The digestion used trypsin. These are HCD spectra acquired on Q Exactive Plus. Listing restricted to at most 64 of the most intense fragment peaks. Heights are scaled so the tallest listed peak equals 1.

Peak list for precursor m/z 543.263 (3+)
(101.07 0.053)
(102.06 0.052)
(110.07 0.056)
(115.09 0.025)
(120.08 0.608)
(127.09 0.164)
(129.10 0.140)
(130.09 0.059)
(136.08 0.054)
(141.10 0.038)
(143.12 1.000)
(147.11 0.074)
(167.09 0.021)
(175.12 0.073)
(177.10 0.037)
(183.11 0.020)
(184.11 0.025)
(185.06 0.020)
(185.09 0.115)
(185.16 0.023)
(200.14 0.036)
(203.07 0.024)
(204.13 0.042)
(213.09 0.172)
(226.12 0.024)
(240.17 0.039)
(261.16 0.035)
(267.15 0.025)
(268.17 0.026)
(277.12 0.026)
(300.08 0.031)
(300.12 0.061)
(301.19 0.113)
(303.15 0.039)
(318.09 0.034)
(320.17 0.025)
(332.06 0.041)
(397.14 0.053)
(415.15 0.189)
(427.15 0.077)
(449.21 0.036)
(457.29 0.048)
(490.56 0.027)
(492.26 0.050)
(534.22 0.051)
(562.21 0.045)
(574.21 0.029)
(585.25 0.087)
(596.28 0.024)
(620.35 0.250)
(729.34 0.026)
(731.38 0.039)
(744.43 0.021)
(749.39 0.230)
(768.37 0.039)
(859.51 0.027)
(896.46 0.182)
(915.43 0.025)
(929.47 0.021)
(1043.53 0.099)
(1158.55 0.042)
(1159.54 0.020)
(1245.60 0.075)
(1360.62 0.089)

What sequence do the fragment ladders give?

For the precursor at m/z 543.263 in charge state 3+, the neutral mass is 1626.767 Da.

Beginning at water plus a proton (19.018), read the y ions from the C-terminus:
y1 147.11: +128.09 = K
y2 204.13: +57.02 = G
y3 301.19: +97.06 = P
y4 457.29: +156.10 = R
y5 620.35: +163.06 = Y
y6 749.39: +129.04 = E
y7 896.46: +147.07 = F
y8 1043.53: +147.07 = F
y9 1158.55: +115.02 = D
y10 1245.60: +87.05 = S
y11 1360.62: +115.02 = D
Delta mass, final y ion to intact peptide (MH+): 267.15 = an unresolved gap

Take a proton (1.007) as the start and read the b series from the N-terminus:
b(n) 268.17: +267.16 = an unresolved gap
b(n) 585.25: +317.08 = an unresolved gap

These singly charged ions give only part of the sequence: (267.16 Da)DSDFFEYRPGK.

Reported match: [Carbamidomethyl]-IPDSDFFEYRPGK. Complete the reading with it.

- [Carbamidomethyl]-IP: calculated 267.158, observed 267.16
Whole peptide: calculated 1626.768 Da, measured 1626.767.

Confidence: 0.85
Fragment matches: 102.06 imm(E), 120.08 imm(F), 129.10 y1-H2O, 130.09 y1-NH3, 136.08 imm(Y), 143.12 a1, 147.11 y1, 185.06 int(DS-H2O), 185.09 int(PD-CO), 203.07 int(DS), 204.13 y2, 213.09 int(PD), 240.17 a2, 268.17 b2, 277.12 int(FE), 300.08 int(DSD-H2O), 300.12 int(PDS), 301.19 y3, 318.09 int(DSD), 320.17 int(YR), 415.15 int(PDSD), 449.21 int(EYR), 457.29 y4, 562.21 int(PDSDF), 585.25 b5, 620.35 y5, 729.34 y12++, 731.38 y6-H2O, 749.39 y6, 896.46 y7, 1043.53 y8, 1158.55 y9, 1245.60 y10, 1360.62 y11